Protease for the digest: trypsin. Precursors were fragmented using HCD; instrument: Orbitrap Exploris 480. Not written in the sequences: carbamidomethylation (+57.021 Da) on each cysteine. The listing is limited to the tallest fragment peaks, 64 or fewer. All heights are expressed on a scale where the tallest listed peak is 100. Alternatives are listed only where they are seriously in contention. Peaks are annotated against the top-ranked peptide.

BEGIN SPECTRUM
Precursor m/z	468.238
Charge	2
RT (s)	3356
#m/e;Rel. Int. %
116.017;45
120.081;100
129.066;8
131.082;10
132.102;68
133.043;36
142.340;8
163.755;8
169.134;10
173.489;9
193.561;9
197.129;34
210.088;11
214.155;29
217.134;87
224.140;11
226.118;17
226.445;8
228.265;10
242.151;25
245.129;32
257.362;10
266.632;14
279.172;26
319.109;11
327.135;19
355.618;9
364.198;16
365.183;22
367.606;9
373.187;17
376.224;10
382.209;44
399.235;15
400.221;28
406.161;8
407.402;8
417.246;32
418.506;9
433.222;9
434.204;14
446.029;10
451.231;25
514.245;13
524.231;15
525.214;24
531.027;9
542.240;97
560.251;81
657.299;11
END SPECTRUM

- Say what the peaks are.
  120.08 = imm(F); 132.10 = y1; 133.04 = imm(C(cam)); 214.16 = a2; 217.13 = int(PF-CO); 224.14 = b2-H2O; 242.15 = b2; 245.13 = int(PF); 279.17 = y2; 319.11 = int(GTC); 376.22 = y3; 382.21 = b4-H2O; 400.22 = b4; 542.24 = b5-H2O; 560.25 = b5; 657.30 = b6

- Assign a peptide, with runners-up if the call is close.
  QIGTCPFI, 0.98

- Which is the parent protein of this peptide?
  Napin-1A (P24565, Brassica napus), residues 97 to 104; the same sequence is also encoded elsewhere (other genes: 3).

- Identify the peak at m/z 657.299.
  The peak at m/z 657.299 comes from b6, that is, the first 6 residues (QIGTCP), charge 1+.

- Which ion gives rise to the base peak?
  At m/z 120.081 the ion is imm(F), which denotes the immonium ion of phenylalanine.

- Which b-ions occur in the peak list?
  b2, b4, b5 and b6.